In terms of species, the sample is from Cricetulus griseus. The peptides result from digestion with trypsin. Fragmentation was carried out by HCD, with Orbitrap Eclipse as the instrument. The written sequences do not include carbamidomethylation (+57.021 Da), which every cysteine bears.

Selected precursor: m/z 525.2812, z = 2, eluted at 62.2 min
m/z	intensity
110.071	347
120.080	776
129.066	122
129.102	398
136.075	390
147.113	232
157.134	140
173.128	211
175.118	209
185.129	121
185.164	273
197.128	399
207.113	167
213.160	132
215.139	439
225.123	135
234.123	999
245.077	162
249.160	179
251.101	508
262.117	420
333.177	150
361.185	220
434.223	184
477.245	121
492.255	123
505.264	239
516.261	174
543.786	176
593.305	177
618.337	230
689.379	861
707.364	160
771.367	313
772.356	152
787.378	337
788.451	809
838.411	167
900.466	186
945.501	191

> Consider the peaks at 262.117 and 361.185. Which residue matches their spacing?
Measured gap 99.068 versus residue mass 99.068: a match to valine (V).

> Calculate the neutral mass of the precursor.
1048.548 Da; that is (m/z − 1.00728) times 2.

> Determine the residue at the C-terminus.
Lysine (K)

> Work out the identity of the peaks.
- immonium F, 120.08
- y1-H2O, 129.10
- y1, 147.11
- internal AL-CO, 157.13
- internal AL, 185.13
- a2, 234.12
- b2, 262.12
- y3, 333.18
- b3, 361.19
- y4, 434.22
- y5, 505.26
- y6, 618.34
- y7, 689.38
- y8, 788.45

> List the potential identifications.
NFVALATGEK [99%]

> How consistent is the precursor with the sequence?
Error -7.1 ppm vs. calculated m/z 525.2849.

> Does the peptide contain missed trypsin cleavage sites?
No.

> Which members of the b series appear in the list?
b2 and b3.